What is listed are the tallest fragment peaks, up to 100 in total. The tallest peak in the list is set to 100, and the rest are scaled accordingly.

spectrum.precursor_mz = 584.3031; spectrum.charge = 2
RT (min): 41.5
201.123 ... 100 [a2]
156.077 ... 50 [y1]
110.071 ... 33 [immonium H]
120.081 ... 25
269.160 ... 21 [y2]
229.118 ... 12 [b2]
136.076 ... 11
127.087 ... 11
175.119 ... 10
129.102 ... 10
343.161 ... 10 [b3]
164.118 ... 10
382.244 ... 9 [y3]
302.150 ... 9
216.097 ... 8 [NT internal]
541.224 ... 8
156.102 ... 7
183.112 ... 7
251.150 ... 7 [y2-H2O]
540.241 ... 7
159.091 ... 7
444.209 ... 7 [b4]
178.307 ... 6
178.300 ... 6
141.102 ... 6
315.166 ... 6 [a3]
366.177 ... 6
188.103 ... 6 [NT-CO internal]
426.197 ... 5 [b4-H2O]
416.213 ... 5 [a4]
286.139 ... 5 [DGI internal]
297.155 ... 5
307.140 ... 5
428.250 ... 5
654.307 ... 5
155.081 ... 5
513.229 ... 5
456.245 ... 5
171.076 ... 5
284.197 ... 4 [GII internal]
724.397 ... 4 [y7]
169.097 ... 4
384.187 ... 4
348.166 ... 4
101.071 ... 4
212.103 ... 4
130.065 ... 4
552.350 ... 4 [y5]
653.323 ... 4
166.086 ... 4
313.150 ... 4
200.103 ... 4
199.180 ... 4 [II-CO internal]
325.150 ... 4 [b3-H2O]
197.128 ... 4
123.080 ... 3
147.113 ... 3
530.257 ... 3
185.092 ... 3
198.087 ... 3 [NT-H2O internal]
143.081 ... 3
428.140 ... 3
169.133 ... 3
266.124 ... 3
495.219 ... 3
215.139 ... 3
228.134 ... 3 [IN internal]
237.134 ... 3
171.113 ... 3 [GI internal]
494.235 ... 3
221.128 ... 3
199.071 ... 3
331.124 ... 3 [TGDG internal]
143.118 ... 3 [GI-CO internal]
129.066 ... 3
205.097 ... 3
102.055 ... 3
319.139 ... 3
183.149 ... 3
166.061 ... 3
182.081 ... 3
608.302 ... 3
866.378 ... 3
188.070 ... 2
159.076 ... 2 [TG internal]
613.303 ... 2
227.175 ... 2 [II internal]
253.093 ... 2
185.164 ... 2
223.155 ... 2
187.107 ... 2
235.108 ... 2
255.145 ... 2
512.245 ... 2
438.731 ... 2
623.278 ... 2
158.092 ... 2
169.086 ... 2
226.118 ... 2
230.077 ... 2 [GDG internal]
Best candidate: DINTGDGIIIH [firm]
Intensity explained: 50%
Backbone bonds with an ion: 7 of 10
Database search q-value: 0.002
Species: Scylla paramamosain
Neutral mass: 1166.592 Da
Specificity: one end was not made by the enzyme

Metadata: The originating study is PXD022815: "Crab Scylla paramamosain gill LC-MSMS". The material is from Scylla paramamosain. Enzyme: trypsin. Instrument: Orbitrap Fusion Lumos (fragmentation by HCD).